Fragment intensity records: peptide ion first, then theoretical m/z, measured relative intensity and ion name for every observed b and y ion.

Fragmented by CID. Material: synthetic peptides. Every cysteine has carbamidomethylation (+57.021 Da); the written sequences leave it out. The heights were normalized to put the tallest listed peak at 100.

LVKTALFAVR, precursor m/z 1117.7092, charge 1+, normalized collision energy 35
345.224	2	y3
442.302	3	b4
492.293	10	y4
513.340	21	b5
605.377	7	y5
626.424	29	b6
676.414	19	y6
773.492	47	b7
777.462	17	y7
844.529	62	b8
905.557	9	y8
943.598	100	b9
1004.625	7	y9

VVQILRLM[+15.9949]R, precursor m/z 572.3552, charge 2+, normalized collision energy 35
175.119	51	y1
199.144	22	b2
296.173	6	y4++
322.154	11	y2
327.203	68	b3
352.715	12	y5++
355.240	7	b6++
409.257	13	y6++
435.238	49	y3
440.287	39	b4
473.287	41	y7++
485.299	37	b8++
522.821	21	y8++
553.371	47	b5
591.340	19	y4
704.424	10	y5
709.472	34	b6
817.508	14	y6
822.556	27	b7
945.566	6	y7
969.591	100	b8

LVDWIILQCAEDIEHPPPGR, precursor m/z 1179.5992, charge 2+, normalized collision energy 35
328.187	1	b3
329.193	1	y3
426.246	10	y4
514.266	2	b4
523.299	100	y5
609.299	1	y11++
627.350	5	b5
660.358	21	y6
740.434	8	b6
753.344	1	y13++
789.400	10	y7
809.886	2	y14++
853.518	6	b7
866.428	4	y15++
902.484	33	y8
918.453	1	b15++
922.970	3	y16++
981.577	6	b8
1016.009	25	y17++
1017.511	17	y9
1064.033	1	b18++
1073.523	6	y18++
1092.543	1	b19++
1123.057	1	y19++
1141.607	4	b9
1146.554	7	y10
1212.645	2	b10
1217.591	10	y11
1341.687	4	b11
1377.622	20	y12
1456.714	9	b12
1505.680	13	y13
1569.798	6	b13
1618.764	19	y14
1698.841	5	b14
1731.848	11	y15
1835.900	92	b15
1844.932	2	y16
1932.952	8	b16

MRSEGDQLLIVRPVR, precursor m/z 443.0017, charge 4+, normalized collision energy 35
144.578	1	b2++
175.119	1	y1
176.452	1	y4+++
186.124	1	y3++
188.094	1	b3++
209.475	1	y5+++
247.169	1	y6+++
252.615	3	b4++
264.174	1	y4++
274.187	1	y2
281.126	3	b5++
284.864	8	y7+++
288.149	5	b2
313.708	24	y5++
322.559	9	y8+++
338.640	39	b6++
365.245	22	y9+++
370.250	100	y6++
375.181	2	b3
402.669	43	b7++
422.594	6	y11+++
459.211	41	b8++
465.609	1	y12+++
494.619	5	y13+++
499.273	1	b13+++
504.223	8	b4
515.753	18	b9++
527.341	2	y4
532.296	2	b14+++
546.653	11	y14+++
547.364	44	y9++
561.245	8	b5
572.295	7	b10++
604.877	5	y10++
621.829	1	b11++
626.410	2	y5
633.388	5	y11++
676.272	11	b6
697.909	1	y12++
739.494	1	y6
741.425	1	y13++
748.406	1	b13++
797.940	1	b14++
804.331	13	b7
819.476	1	y14++
852.578	1	y7
917.415	4	b8
965.662	1	y8
1030.499	1	b9
1143.583	1	b10

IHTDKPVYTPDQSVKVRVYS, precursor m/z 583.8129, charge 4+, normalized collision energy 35
199.111	1	b5+++
231.462	1	b6+++
234.116	12	b4++
251.150	41	b2
251.154	41	y6+++
264.485	1	b7+++
269.113	2	y2
284.176	1	y7+++
298.164	1	b5++
312.179	1	y5++
313.187	1	y8+++
318.840	1	b8+++
346.690	2	b6++
352.198	3	b3
352.522	3	b9+++
368.182	2	y3
376.227	5	y6++
394.216	1	y10+++
396.224	9	b7++
423.215	1	b11+++
425.761	3	y7++
426.566	7	y11+++
460.249	8	y12+++
465.902	1	b12+++
467.225	6	b4
469.277	12	y8++
477.756	6	b8++
514.603	6	y13+++
524.283	37	y4
528.280	9	b9++
533.306	42	y9++
570.633	9	b15+++
590.820	5	y10++
595.320	4	b5
622.676	21	y16+++
623.351	24	y5
634.320	19	b11++
639.346	70	y11++
655.690	5	b17+++
661.018	17	y17+++
688.713	48	b18+++
689.870	63	y12++
692.373	4	b6
698.349	8	b12++
740.387	15	y19+++
741.865	9	b13++
743.067	2	b19+++
751.446	29	y6
771.402	100	y13++
791.399	6	b14++
791.441	6	b7
820.936	16	y14++
850.515	4	y7
855.446	1	b15++
869.462	73	y15++
933.510	4	y16++
937.547	3	y8
954.504	2	b8
1032.565	1	b18++
1041.547	1	y18++
1055.552	2	b9
1065.605	1	y9
1180.632	1	y10
1277.685	2	y11
1378.733	1	y12
1541.796	1	y13

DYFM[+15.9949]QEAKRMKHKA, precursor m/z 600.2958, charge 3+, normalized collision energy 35
218.150	5	y2
242.156	1	y4++
279.098	9	b2
355.209	5	y3
426.166	8	b3
449.774	3	y7++
483.304	5	y4
485.292	3	y8++
515.221	3	b8++
573.201	23	b4
613.843	3	y10++
614.344	2	y5
687.361	42	y11++
701.260	2	b5
722.839	17	b11++
760.895	100	y12++
791.369	10	b12++
830.303	1	b6
842.427	9	y13++
855.416	7	b13++
898.540	1	y7
901.340	1	b7
969.577	1	y8
1226.679	1	y10

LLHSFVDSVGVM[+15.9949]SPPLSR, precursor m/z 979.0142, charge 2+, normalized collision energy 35
364.234	10	b3
375.235	1	y3
451.266	5	b4
472.288	5	y4
480.253	1	y9++
499.769	1	b9++
528.280	1	b10++
569.341	51	y5
573.303	1	y11++
577.814	1	b11++
598.335	12	b5
651.332	1	b12++
656.373	41	y6
680.350	4	y13++
697.403	26	b6
791.900	1	b15++
797.401	3	y15++
803.408	35	y7
812.430	37	b7
848.442	4	b16++
891.958	5	b17++
899.462	17	b8
902.476	16	y8
959.498	100	y9
998.531	37	b9
1055.552	18	b10
1058.566	18	y10
1145.598	45	y11
1154.620	28	b11
1260.625	42	y12
1301.656	22	b12
1359.694	30	y13
1388.688	23	b13
1506.762	14	y14
1593.794	20	y15
1695.877	7	b16
1730.853	1	y16
1782.909	3	b17

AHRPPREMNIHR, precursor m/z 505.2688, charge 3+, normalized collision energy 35
156.593	1	y2++
175.119	17	y1
183.106	1	b3++
209.103	7	b2
213.135	1	y3++
270.156	1	y4++
280.159	1	b5++
312.178	2	y2
335.676	2	y5++
358.209	9	b6++
365.204	12	b3
400.198	2	y6++
422.730	5	b7++
425.262	4	y3
462.257	8	b4
478.248	8	y7++
488.251	20	b8++
539.305	5	y4
545.272	10	b9++
559.310	4	b5
575.301	50	y9++
601.814	12	b10++
653.352	6	y10++
670.344	100	b11++
670.345	100	y5
715.411	2	b6
799.388	3	y6
975.494	2	b8
1202.621	1	b10

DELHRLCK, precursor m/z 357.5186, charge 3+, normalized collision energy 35
147.113	8	y1
154.075	1	y2++
245.077	25	b2
248.114	1	b4++
288.668	19	y4++
307.143	5	y2
326.164	8	b5++
357.197	1	y5++
358.161	1	b3
382.706	2	b6++
413.739	100	y6++
420.228	6	y3
462.721	15	b7++
478.261	13	y7++
495.220	3	b4
576.329	3	y4
651.321	1	b5
713.388	1	y5
764.405	1	b6
826.472	1	y6

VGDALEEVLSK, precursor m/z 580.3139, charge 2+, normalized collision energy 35
234.145	16	y2
272.124	17	b3
343.161	15	b4
347.229	18	y3
352.695	1	y6++
409.237	2	y7++
444.755	1	y8++
446.297	15	y4
456.245	31	b5
502.269	3	y9++
530.780	2	y10++
575.340	6	y5
585.288	1	b6
704.383	100	y6
714.330	8	b7
813.399	13	b8
817.467	61	y7
888.504	19	y8
926.483	21	b9
1003.531	23	y9
1013.515	3	b10
1060.552	21	y10

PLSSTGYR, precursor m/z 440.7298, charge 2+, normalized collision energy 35
175.119	1	y1
211.144	19	b2
248.629	1	y4++
292.145	1	y5++
298.176	6	b3
338.182	1	y2
385.208	1	b4
392.203	1	y7++
395.204	5	y3
486.256	1	b5
496.251	5	y4
543.277	1	b6
583.283	11	y5
670.315	100	y6
706.341	1	b7
783.400	11	y7

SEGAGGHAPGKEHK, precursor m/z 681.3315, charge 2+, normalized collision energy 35
217.082	6	b2
274.103	7	b3
284.172	29	y2
402.162	5	b5
413.214	4	y3
475.228	9	b11++
480.754	8	y9++
509.265	18	y10++
544.783	7	y11++
573.294	64	y12++
596.242	7	b7
598.331	3	y5
608.279	100	b13++
637.815	23	y13++
667.279	95	b8
695.383	93	y6
764.332	5	b9
766.421	69	y7
903.480	11	y8
949.449	25	b11
960.501	7	y9
1017.522	16	y10
1078.491	22	b12
1215.550	14	b13